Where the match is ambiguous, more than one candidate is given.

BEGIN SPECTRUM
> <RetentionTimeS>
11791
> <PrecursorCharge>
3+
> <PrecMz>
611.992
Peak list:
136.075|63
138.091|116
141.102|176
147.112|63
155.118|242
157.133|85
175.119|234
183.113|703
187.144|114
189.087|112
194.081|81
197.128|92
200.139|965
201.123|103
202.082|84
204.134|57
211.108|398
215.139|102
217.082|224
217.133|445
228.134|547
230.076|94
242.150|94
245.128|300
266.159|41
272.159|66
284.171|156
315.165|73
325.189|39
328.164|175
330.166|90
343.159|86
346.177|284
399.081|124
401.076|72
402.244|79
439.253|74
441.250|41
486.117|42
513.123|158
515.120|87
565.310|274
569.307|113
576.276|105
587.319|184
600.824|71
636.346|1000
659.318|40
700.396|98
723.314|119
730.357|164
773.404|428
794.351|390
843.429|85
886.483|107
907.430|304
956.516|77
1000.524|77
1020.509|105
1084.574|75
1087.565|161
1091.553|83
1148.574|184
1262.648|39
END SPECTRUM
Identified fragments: 147.112 is y1 | 284.171 is y2 | 576.276 is y4 | 723.314 is y5 | 794.351 is y6 | 907.430 is y7 | 1020.509 is y8 | 1091.553 is y9 | 1148.574 is y10 | 228.134 is b2 | 325.189 is b3 | 266.159 is y2-H2O | 659.318 is y5-CH4SO | 843.429 is y7-CH4SO | 956.516 is y8-CH4SO | 1084.574 is y10-CH4SO | 211.108 is b2-NH3 | 200.139 is a2 | 242.150 is int. LGA | 272.159 is int. TLG | 328.164 is int. PFT-H2O | 346.177 is int. PFT | 587.319 is int. PFTLGA | 136.075 is Imm-Y
Sequence: LNPFTLGAIIAM[Oxidation]YEHK (99%)
Mods: oxidation on M12
Elemental formula: C85H132N20O23S
Monoisotopic mass: 1832.9495 Da
Backbone bonds with an ion: 11 of 15
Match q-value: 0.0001
Protein: Glucose-6-phosphate isomerase (GPI, H0ZH17)
Residues: 722-737
Organism: Taeniopygia guttata
Order not fixed by the main ion series: L1-N2, F4-L6, Y13-E14

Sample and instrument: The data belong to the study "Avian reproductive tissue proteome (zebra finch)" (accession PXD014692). Taxonomy: Taeniopygia guttata. Conditions of this sample: run type: fraction series; extract: RIPA buffer protein extract, SDS-PAGE in-gel tryptic digest. Digestion was done with trypsin. The instrument was Q Exactive, and the fragmentation method was HCD.